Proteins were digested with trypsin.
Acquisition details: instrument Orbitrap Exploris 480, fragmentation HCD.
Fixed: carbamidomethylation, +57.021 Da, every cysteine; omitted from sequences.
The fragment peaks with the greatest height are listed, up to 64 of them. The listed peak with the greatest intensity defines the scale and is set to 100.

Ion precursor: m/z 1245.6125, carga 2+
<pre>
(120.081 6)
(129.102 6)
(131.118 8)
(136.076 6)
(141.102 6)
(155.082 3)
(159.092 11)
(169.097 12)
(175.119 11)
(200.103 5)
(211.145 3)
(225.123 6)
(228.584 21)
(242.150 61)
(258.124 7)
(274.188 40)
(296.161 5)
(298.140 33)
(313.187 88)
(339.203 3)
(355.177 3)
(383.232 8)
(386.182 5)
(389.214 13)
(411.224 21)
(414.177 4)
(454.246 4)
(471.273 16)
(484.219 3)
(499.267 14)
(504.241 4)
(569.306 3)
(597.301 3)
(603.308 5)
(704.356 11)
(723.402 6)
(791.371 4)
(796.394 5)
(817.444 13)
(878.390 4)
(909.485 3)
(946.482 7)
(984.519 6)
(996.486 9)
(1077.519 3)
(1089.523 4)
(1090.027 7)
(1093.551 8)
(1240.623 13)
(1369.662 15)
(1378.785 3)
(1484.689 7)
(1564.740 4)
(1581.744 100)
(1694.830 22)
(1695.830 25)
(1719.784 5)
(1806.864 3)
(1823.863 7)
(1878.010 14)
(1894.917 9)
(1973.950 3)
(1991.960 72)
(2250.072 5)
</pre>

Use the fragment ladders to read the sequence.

The uncharged mass of the precursor at m/z 1245.6125 (2+) is 2489.210 Da.

y series, reading in from the C-terminus, initial value water plus a proton (19.018):
y1 175.119: +156.101 = R
y2 274.188: +99.069 = V
y3 389.214: +115.026 = D
y4 504.241: +115.027 = D
y5 603.308: +99.067 = V
y6 704.356: +101.048 = T
y7 817.444: +113.088 = L/I
y8 946.482: +129.038 = E
y9 1093.551: +147.069 = F
y10 1240.623: +147.072 = F
y11 1369.662: +129.039 = E
y12 1484.689: +115.027 = D
y13 1581.744: +97.055 = P
y14 1694.830: +113.086 = L/I
y15 1823.863: +129.033 = E
y16 1894.917: +71.054 = A
y17 1991.960: +97.043 = P
Spacing between the final y ion and MH+: 498.26 = a gap of unknown composition

b series | from N-terminus | start H+ (1.007):
b2 242.150: +241.143 = tentatively L/I + Q, order unknown
b3 313.187: +71.037 = A
b4 499.267: +186.080 = W
b? 796.394: +297.127 = a gap of unknown composition
b? 909.485: +113.091 = L/I

From these steps alone: [241.143 Da]AWPAELPDEFFELTVDDVR. L stands for leucine or isoleucine, which have the same mass.

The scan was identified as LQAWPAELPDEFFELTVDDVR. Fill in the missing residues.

Gap 241.143 -> LQ (241.143)
Total: 2489.211 Da calculated, 2489.210 Da from the precursor.

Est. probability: 99%
Interpreted peaks: 175.119: y1 | 274.188: y2 | 389.214: y3 | 504.241: y4 | 603.308: y5 | 704.356: y6 | 817.444: y7 | 946.482: y8 | 1093.551: y9 | 1240.623: y10 | 1369.662: y11 | 1484.689: y12 | 1581.744: y13 | 791.371: y13^2+ | 1694.830: y14 | 1823.863: y15 | 1894.917: y16 | 1991.960: y17 | 996.486: y17^2+ | 1089.523: y18^2+ | 242.150: b2 | 313.187: b3 | 499.267: b4 | 796.394: b7 | 909.485: b8 | 1973.950: y17-H2O | 225.123: b2-NH3 | 296.161: b3-NH3 | 471.273: a4 | 141.102: internal-PA-CO | 169.097: internal-PA | 200.103: internal-QA | 211.145: internal-LP | 258.124: internal-AW | 298.140: internal-PAE | 355.177: internal-AWP | 386.182: internal-QAW | 411.224: internal-PAEL | 484.219: internal-WPAE | 120.081: F immonium | 159.092: W immonium | 1090.027: y18^2+ iso1 | 1695.830: y14 iso1